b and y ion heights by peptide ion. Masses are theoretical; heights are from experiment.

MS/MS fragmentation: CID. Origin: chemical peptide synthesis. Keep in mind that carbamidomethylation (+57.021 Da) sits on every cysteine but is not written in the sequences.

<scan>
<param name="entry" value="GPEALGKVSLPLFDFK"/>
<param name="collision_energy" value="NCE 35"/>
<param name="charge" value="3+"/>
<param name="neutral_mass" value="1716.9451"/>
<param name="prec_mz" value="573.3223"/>
<mz>205.108 284.124 294.181 327.184 335.184 355.161 376.719 383.710 409.208 420.235 440.252 468.245 476.777 483.768 525.267 525.303 533.303 556.277 597.350 625.861 653.362 655.379 669.361 682.403 712.893 717.921 752.430 766.413 782.443 786.427 830.969 839.462 879.497 952.546 966.529 1049.599 1065.598 1162.683</mz>
<int>0.1 2.5 14.1 1.0 0.1 3.3 1.6 98.8 1.5 2.1 8.5 22.7 40.4 1.6 5.5 5.5 0.8 11.5 2.1 33.5 4.0 2.8 5.8 13.5 10.2 11.6 2.7 100.0 9.2 2.1 0.4 9.0 3.2 38.6 2.5 0.1 0.4 0.1</int>
<ann>"y3(2+)" "b3" "y2" "b7(2+)" "y5(2+)" "b4" "b8(2+)" "y6(2+)" "y3" "b9(2+)" "y7(2+)" "b5" "b10(2+)" "y8(2+)" "b6" "b11(2+)" "y9(2+)" "y4" "y10(2+)" "y11(2+)" "b7" "b13(2+)" "y5" "y12(2+)" "b14(2+)" "y13(2+)" "b8" "y6" "y14(2+)" "b15(2+)" "y15(2+)" "b9" "y7" "b10" "y8" "b11" "y9" "b12"</ann>
</scan>

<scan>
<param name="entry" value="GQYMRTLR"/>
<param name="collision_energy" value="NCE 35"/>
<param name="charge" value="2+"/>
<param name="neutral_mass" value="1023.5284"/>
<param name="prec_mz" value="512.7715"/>
<mz>175.119 186.087 273.180 288.203 318.650 338.700 349.151 369.174 389.251 420.231 425.716 480.191 484.261 545.352 636.292 676.392 737.340 839.456 850.424</mz>
<int>46.7 39.6 2.3 11.1 0.1 5.3 22.2 1.2 37.3 20.4 2.0 4.6 9.7 2.9 21.3 4.5 19.8 3.9 100.0</int>
<ann>"y1" "b2" "y4(2+)" "y2" "b5(2+)" "y5(2+)" "b3" "b6(2+)" "y3" "y6(2+)" "b7(2+)" "b4" "y7(2+)" "y4" "b5" "y5" "b6" "y6" "b7"</ann>
</scan>

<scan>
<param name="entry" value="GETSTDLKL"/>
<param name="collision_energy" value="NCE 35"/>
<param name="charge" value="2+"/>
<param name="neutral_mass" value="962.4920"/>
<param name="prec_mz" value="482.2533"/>
<mz>187.071 260.197 288.119 295.181 373.281 375.151 389.221 416.706 453.743 476.199 488.308 589.356 591.226 676.388 704.310 777.435 832.405 906.478</mz>
<int>38.8 44.0 25.0 0.2 29.0 6.6 30.9 36.8 1.4 1.0 9.2 22.2 10.9 46.5 48.2 100.0 72.0 0.1</int>
<ann>"b2" "y2" "b3" "y5(2+)" "y3" "b4" "y7(2+)" "b8(2+)" "y8(2+)" "b5" "y4" "y5" "b6" "y6" "b7" "y7" "b8" "y8"</ann>
</scan>

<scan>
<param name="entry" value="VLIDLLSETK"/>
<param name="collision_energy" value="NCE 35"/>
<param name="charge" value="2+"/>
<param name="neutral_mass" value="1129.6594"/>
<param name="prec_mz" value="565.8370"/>
<mz>213.160 248.160 289.163 326.244 345.705 377.203 403.219 441.271 459.761 464.235 516.303 554.355 577.319 667.439 690.403 754.471 805.430 883.513 918.514 984.561 1031.598</mz>
<int>22.6 7.5 0.1 5.7 0.1 12.7 0.4 8.9 15.9 25.8 3.5 12.2 16.7 14.6 10.8 12.0 43.5 8.9 100.0 2.6 3.7</int>
<ann>"b2" "y2" "y5(2+)" "b3" "y6(2+)" "y3" "y7(2+)" "b4" "y8(2+)" "y4" "y9(2+)" "b5" "y5" "b6" "y6" "b7" "y7" "b8" "y8" "b9" "y9"</ann>
</scan>

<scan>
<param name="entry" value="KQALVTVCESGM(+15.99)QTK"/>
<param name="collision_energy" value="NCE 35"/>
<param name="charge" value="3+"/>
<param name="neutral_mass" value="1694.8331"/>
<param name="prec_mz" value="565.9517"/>
<mz>164.603 221.145 248.160 257.161 262.131 290.642 321.203 328.198 334.158 370.737 376.219 398.679 441.282 450.752 478.694 515.273 523.254 528.228 540.350 558.790 578.752 580.276 587.300 628.286 641.398 660.818 667.308 684.828 720.347 724.847 740.466 775.371 784.376 796.351 900.497 956.381 1029.540 1055.450 1156.497 1173.593 1255.566 1320.629</mz>
<int>0.2 0.5 10.0 2.7 2.2 9.2 5.1 4.7 18.1 24.0 10.0 10.8 27.6 46.1 96.2 77.9 25.1 68.0 68.1 11.2 43.5 79.7 5.7 15.2 51.7 18.8 99.4 3.9 7.3 25.9 96.0 100.0 5.6 73.0 14.3 51.2 7.1 1.3 2.6 0.3 0.2 0.1</int>
<ann>"b3(2+)" "b4(2+)" "y2" "b2" "y4(2+)" "y5(2+)" "b6(2+)" "b3" "y6(2+)" "b7(2+)" "y3" "y7(2+)" "b4" "b8(2+)" "y8(2+)" "b9(2+)" "y4" "y9(2+)" "b5" "b10(2+)" "y10(2+)" "y5" "b11(2+)" "y11(2+)" "b6" "b12(2+)" "y6" "y12(2+)" "y13(2+)" "b13(2+)" "b7" "b14(2+)" "y14(2+)" "y7" "b8" "y8" "b9" "y9" "y10" "b11" "y11" "b12"</ann>
</scan>

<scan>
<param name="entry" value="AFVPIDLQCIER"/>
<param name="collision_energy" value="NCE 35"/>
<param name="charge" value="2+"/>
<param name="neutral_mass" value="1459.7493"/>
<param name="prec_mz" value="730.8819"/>
<mz>219.113 304.162 318.181 415.234 417.246 467.227 523.769 528.318 572.295 577.276 621.829 643.345 695.363 705.335 756.429 818.419 884.488 933.446 1044.518 1046.530 1143.583 1157.602 1242.651 1286.645 1389.719</mz>
<int>2.3 0.8 4.3 0.3 0.6 0.1 0.3 1.3 100.0 2.7 18.7 0.7 0.4 3.2 1.2 2.2 1.3 6.1 0.3 1.0 28.2 0.7 0.8 0.6 0.1</int>
<ann>"b2" "y2" "b3" "b4" "y3" "y7(2+)" "y8(2+)" "b5" "y9(2+)" "y4" "y10(2+)" "b6" "y11(2+)" "y5" "b7" "y6" "b8" "y7" "b9" "y8" "y9" "b10" "y10" "b11" "y11"</ann>
</scan>

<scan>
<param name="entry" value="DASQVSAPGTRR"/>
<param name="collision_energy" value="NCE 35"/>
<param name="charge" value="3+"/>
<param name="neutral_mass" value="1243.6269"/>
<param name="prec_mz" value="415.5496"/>
<mz>166.114 175.119 187.071 245.148 274.103 293.675 329.193 331.220 372.709 402.162 422.243 432.268 486.273 489.289 501.230 529.789 535.765 565.307 586.342 588.262 657.379 659.299 744.411 756.352 971.538</mz>
<int>0.1 0.7 11.6 0.1 3.5 2.3 5.6 0.1 39.9 3.3 23.0 0.5 20.1 0.1 7.0 100.0 0.1 0.5 0.3 1.1 0.1 0.1 0.1 0.1 0.1</int>
<ann>"y2(2+)" "y1" "b2" "y4(2+)" "b3" "y5(2+)" "y6(2+)" "y2" "y7(2+)" "b4" "y8(2+)" "y3" "y9(2+)" "y4" "b5" "y10(2+)" "b11(2+)" "y11(2+)" "y5" "b6" "y6" "b7" "y7" "b8" "y9"</ann>
</scan>

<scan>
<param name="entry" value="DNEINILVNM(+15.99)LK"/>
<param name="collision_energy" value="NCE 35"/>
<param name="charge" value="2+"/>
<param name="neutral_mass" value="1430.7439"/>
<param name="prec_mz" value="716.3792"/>
<mz>230.077 260.197 359.120 367.217 407.232 472.204 480.781 521.275 537.323 586.247 601.844 620.344 658.866 699.331 733.428 812.415 846.512 911.483 960.555 1025.526 1073.639 1172.562 1202.681 1285.646</mz>
<int>6.3 2.9 26.1 0.2 10.5 20.2 0.1 100.0 0.6 11.2 2.9 60.5 2.6 64.2 99.9 22.2 27.8 47.6 88.7 7.2 23.4 6.3 6.0 17.7</int>
<ann>"b2" "y2" "b3" "y6(2+)" "y3" "b4" "y8(2+)" "y4" "y9(2+)" "b5" "y10(2+)" "y5" "y11(2+)" "b6" "y6" "b7" "y7" "b8" "y8" "b9" "y9" "b10" "y10" "b11"</ann>
</scan>